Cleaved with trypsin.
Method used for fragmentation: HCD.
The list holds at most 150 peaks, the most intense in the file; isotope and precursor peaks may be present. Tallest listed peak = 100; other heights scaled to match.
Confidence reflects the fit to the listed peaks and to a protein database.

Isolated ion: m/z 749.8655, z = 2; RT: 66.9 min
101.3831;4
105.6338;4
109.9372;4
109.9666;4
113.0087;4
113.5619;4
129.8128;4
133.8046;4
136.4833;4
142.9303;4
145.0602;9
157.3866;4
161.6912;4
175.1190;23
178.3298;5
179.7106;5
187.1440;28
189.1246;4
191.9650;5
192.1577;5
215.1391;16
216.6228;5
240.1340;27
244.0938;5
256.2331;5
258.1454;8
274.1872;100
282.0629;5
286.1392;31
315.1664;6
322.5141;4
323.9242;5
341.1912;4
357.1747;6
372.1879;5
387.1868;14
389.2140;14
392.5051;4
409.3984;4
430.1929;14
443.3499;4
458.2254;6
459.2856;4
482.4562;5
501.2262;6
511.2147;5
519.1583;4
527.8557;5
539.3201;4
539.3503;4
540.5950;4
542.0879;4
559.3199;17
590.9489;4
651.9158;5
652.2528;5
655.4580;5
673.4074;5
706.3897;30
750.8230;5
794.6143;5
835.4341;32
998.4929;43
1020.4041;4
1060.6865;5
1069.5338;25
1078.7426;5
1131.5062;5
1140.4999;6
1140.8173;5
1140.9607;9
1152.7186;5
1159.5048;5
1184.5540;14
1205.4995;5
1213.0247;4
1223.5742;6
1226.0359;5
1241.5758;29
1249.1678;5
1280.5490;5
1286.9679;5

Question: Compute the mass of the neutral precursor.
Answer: Take the m/z, subtract 1.00728, multiply what remains by 2, and you get 1497.716 Da.

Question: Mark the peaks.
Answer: y1 175.1190, y2 274.1872, y3 389.2140, y5 559.3199, y6 706.3897, y7 835.4341, y8 998.4929, y9 1069.5338, y10 1184.5540, y11 1241.5758, b1 145.0602, b2 258.1454, b3 315.1664, b4 430.1929, b5 501.2262, y3-NH3 372.1879, y11-H2O 1223.5742, b2-H2O 240.1340, int(GDA) 244.0938, int(LGD) 286.1392, int(LGDA) 357.1747, int(AYEF) 511.2147

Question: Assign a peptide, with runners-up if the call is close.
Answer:
  [+43.0058]-TLGDAYEFAVDVR (prob. 99%)